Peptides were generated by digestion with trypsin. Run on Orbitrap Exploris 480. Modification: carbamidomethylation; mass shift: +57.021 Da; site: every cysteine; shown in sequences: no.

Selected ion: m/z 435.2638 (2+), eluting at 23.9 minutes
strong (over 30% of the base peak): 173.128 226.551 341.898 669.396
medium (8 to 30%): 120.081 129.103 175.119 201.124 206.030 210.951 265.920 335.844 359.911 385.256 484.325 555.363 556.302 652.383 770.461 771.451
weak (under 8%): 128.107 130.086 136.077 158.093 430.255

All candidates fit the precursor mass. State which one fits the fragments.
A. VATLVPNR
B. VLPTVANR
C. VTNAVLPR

C

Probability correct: 0.99
Interpreted peaks:
y1-NH3 158.093
a2 173.128
y1 175.119
b2 201.124
y3 385.256
y4 484.325
y5 555.363
y6-NH3 652.383
y7 770.461